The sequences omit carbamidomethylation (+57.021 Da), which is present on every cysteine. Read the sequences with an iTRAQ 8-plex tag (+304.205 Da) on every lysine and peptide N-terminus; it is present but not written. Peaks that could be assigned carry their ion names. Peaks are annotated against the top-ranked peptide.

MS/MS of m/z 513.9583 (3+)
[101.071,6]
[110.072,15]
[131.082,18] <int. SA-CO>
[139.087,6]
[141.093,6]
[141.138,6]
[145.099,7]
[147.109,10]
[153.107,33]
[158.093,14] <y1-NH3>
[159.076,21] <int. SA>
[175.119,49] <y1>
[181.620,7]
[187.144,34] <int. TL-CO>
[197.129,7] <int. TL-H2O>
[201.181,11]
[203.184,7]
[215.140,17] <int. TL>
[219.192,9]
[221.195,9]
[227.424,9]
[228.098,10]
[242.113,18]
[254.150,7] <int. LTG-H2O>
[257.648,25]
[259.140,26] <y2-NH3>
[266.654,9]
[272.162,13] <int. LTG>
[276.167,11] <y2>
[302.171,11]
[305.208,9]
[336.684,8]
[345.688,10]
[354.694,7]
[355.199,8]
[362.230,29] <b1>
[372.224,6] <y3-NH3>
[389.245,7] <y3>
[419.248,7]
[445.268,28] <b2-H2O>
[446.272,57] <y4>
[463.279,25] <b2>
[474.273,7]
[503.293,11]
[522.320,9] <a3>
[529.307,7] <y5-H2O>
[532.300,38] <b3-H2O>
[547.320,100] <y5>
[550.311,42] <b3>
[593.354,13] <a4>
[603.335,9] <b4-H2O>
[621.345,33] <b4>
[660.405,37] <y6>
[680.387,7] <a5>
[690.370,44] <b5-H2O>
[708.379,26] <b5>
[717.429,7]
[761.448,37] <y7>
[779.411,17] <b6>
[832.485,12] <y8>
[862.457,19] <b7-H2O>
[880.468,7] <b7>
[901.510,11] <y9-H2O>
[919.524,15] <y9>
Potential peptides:
#1 GTSASATLTGLTR | 99%
Share of listed intensity explained: 75%
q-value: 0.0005
Source protein: Fibronectin (FN1, A0A8C2PDG4)
Residues: 2282-2294
Taxon: Capra hircus
Neutral mass: 1538.853 Da
Order not fixed by the main ion series: none

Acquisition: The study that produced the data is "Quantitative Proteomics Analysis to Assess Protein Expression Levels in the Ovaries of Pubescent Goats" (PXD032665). Origin (species): Capra hircus. Conditions of this sample: strain: Anhui white goat; material: ovary; itraq mix: prepubertal and pubertal ovaries. Proteins were subjected to digestion with trypsin. The peptides were measured on Q Exactive HF.